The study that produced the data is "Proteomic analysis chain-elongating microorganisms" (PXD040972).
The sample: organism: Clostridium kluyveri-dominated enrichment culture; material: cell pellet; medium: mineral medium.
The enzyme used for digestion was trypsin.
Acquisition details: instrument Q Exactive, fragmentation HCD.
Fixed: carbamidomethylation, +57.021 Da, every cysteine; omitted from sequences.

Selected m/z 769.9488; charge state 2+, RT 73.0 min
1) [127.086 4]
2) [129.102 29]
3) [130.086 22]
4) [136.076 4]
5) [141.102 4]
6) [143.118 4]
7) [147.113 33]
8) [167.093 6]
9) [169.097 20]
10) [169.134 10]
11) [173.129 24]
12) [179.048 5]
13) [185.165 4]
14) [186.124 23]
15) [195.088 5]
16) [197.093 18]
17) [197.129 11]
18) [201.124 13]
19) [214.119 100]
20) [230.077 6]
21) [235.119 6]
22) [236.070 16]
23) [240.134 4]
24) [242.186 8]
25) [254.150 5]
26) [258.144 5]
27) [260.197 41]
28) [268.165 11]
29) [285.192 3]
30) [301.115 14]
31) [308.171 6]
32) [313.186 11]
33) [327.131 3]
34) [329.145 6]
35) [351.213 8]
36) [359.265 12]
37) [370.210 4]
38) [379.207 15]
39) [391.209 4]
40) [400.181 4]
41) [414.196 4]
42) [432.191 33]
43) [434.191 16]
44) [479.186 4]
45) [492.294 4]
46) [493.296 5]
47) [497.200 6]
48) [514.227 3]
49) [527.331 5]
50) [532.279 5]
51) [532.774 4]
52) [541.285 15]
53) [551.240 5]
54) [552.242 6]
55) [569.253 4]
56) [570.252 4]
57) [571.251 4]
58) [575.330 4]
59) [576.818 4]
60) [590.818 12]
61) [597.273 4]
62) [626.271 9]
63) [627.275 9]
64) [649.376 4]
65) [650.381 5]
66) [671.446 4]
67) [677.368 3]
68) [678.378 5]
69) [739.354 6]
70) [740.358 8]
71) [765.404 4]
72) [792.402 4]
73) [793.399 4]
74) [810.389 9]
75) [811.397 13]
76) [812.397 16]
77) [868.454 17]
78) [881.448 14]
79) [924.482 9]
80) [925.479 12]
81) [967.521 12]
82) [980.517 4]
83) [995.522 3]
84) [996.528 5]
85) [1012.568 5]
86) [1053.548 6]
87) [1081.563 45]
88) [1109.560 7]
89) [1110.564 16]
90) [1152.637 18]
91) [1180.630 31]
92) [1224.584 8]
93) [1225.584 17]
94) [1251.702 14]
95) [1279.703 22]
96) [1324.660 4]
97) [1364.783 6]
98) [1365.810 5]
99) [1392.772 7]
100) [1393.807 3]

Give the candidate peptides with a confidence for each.
TVGIRPEDVNVVLK, probability 99%

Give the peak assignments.
129.102: y1-H2O
130.086: y1-NH3
147.113: y1
173.129: a2
201.124: b2
240.134: b3-H2O
242.186: y2-H2O
258.144: b3
260.197: y2
313.186: internal-VNV
329.145: internal-DVN
359.265: y3
527.331: b5
532.279: b10-H2O 2+
532.774: b10-NH3 2+
541.285: b10 2+
590.818: b11 2+
671.446: y6
868.454: b8
967.521: b9
1012.568: y9
1081.563: b10
1152.637: a11
1180.630: b11
1251.702: a12
1279.703: b12
1364.783: a13
1392.772: b13

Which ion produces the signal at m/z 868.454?
m/z 868.454 is assigned as b8, that is, the first 8 residues (TVGIRPED), charge 1+.

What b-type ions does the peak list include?
b2, b3, b5, b8, b9, b10, b11, b12 and b13.